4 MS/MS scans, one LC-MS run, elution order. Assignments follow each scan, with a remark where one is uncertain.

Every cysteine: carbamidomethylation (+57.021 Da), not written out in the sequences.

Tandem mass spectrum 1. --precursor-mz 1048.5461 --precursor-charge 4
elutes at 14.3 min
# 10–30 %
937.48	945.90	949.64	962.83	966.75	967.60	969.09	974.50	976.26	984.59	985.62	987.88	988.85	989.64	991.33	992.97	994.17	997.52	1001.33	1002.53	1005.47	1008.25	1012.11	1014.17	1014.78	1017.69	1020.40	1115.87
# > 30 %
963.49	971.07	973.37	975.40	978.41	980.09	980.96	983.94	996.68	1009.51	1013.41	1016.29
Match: no confident match

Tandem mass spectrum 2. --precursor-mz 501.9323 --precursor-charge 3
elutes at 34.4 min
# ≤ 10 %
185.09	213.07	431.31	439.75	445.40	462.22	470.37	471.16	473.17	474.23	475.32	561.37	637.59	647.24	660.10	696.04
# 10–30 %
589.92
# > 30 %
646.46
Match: IVIGYQSHADTATK
Reliability: 0.90
Competing matches: -
Modifications: none
Share of listed intensity explained: 88%
Residues the ladder does not order: G4-K14
Annotation: a2 = 185.09, b2 = 213.07, y12^3 = 431.31, y11^2 = 589.92, y12^2 = 646.46, y13^2 = 696.04

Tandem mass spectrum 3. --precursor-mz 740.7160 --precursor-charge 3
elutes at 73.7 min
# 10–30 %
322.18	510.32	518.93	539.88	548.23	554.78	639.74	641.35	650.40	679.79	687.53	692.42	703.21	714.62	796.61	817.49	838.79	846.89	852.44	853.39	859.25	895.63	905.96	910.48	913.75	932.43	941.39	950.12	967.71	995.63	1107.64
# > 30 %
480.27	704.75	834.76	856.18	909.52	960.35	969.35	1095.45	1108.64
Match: no reliable match

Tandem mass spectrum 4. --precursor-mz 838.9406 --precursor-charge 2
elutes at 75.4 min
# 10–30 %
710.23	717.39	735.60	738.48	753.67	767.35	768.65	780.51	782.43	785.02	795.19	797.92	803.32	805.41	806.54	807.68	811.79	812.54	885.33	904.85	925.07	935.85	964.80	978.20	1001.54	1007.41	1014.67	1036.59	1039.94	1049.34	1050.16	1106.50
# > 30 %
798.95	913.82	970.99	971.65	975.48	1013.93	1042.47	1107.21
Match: no reliable match

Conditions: Species in the dataset: Mus musculus and Rattus norvegicus. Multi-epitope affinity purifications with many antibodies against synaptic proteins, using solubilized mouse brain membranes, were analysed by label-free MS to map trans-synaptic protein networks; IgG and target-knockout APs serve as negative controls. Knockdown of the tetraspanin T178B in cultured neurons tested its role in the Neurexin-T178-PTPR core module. Brain or neuron membrane fractions solubilized in CL-91, affinity-purified, run briefly on SDS-PAGE, lanes cut in two sections, in-gel trypsin digest; nanoLC C18, acetic acid/acetonitrile gradient, Orbitrap Elite (CID top10) or Q Exactive HF-X (HCD top25), positive mode. Proteolysis: trypsin. Acquired with CID fragmentation. Fragment tolerance: 0.5 m/z.